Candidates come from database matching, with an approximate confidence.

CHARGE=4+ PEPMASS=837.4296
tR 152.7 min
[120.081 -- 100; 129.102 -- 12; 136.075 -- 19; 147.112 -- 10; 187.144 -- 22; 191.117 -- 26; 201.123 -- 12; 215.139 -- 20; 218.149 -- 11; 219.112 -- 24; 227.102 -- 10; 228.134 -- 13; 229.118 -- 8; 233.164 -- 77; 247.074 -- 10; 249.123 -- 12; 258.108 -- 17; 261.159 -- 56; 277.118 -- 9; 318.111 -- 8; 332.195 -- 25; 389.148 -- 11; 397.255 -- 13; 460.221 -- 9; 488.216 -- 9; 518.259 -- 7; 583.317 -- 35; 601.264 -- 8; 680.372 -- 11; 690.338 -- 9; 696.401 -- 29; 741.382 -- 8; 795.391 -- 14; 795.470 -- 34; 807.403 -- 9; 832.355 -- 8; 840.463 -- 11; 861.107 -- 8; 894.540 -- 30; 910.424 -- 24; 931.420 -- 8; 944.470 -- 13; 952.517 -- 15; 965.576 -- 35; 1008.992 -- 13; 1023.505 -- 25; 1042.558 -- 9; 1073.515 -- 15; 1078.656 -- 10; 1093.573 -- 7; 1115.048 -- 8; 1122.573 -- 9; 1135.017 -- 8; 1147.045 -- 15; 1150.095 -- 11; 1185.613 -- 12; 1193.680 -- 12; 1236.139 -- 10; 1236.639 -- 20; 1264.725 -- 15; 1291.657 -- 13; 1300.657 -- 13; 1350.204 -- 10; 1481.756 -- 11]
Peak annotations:
120.081: imm(F)
129.102: y1-H2O
147.112: y1
201.123: int(DI-CO)
228.134: int(VQ)
229.118: int(DI)
233.164: a2
247.074: int(DM)
258.108: int(AAD)
261.159: b2
318.111: int(ADM)
332.195: b3
389.148: int(AADM)
397.255: y3
460.221: int(MVQT)
518.259: b5
583.317: y5
601.264: int(PM(+15.99)GLAD)
696.401: y6
795.470: y7
894.540: y8
952.517: y19++
965.576: y9
1078.656: y10
1135.017: b23++
1150.095: y23++
1185.613: y24++
1193.680: y11
1236.139: y25++
1236.639: y25++ isotope
1264.725: y12
1291.657: y26-NH3++
ID: FLAADMVQTANSGHPGAPM(+15.99)GLADIAVVLGEHLK (0.98)
Formula: C147H236N40O45S2
Mass error: +1.3 ppm
Cleavages seen: 17 of 32
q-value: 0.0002
Order not shown by the fragments: F1-L2, A4-D5, M6-Q8, N11-H14, P15-L21, G29-E30, H31-L32

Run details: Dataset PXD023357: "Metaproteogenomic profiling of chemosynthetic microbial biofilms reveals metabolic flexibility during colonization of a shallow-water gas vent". Sample conditions: organism: microbial mat metagenome (Epsilon- and Gammaproteobacteria); material: filamentous microbial biofilm; setting: shallow-water marine gas vent, about 3 m depth; extract: total protein, Laemmli buffer and urea, in-gel trypsin digest; method: label-free nanoLC-MS/MS, C18, Q Exactive HF, data-dependent acquisition. Cleaved with trypsin.